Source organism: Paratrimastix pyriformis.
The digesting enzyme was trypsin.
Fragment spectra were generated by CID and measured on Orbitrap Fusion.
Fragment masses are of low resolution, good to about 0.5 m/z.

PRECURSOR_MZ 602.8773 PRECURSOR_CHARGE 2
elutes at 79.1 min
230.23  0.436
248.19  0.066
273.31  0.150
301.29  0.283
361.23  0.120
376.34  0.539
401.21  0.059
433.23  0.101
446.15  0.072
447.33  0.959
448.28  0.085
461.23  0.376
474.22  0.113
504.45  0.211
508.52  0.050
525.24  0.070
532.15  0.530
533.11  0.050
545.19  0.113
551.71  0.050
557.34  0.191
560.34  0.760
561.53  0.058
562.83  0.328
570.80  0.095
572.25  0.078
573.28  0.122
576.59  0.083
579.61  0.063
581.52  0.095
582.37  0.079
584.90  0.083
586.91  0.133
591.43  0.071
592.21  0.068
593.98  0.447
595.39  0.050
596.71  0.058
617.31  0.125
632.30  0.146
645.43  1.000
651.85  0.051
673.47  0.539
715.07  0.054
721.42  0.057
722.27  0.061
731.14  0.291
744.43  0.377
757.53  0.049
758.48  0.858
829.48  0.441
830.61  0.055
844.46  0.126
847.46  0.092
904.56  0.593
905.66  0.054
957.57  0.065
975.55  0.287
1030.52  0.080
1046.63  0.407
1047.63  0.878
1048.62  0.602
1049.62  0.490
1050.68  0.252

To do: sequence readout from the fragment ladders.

With a charge of 2+, the precursor at m/z 602.8773 amounts to 1203.740 Da as a neutral molecule.

y fragments, read from the C-terminus, starting with one water and one proton (19.018):
y1 376.34: +357.32 = K(+229.16)
y2 447.33: +70.99 = A
y3 560.34: +113.01 = L/I
y4 673.47: +113.13 = L/I
y5 744.43: +70.96 = A
y6 904.56: +160.13 = C(+57.02)
Remainder from the last y ion to MH+: 300.19 = A with the terminal +229.16

b series, N-terminal end first, starting from the mass of a proton (1.007):
b1 301.29: +300.28 = A with the terminal +229.16
b2 461.23: +159.94 = C(+57.02)
b3 532.15: +70.92 = A
b4 645.43: +113.28 = L/I
b5 758.48: +113.05 = L/I
b6 829.48: +71.00 = A
Remaining mass between the last b ion and MH+ - H2O: 357.26 = K(+229.16)

The match is [TMT6plex]-AC[Carbamidomethyl]ALIAK[TMT6plex] (calculated mass 1203.742 Da). The mass differences alone cannot distinguish L from I.

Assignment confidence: 99%
Peaks accounted for: 376.34 -> y1, 447.33 -> y2, 560.34 -> y3, 673.47 -> y4, 744.43 -> y5, 904.56 -> y6, 301.29 -> b1, 461.23 -> b2, 532.15 -> b3, 645.43 -> b4, 758.48 -> b5, 829.48 -> b6, 273.31 -> a1, 433.23 -> a2, 593.98 -> precursor-H2O++, 448.28 -> y2 isotope, 533.11 -> b3 isotope, 561.53 -> y3 isotope, 830.61 -> b6 isotope, 905.66 -> y6 isotope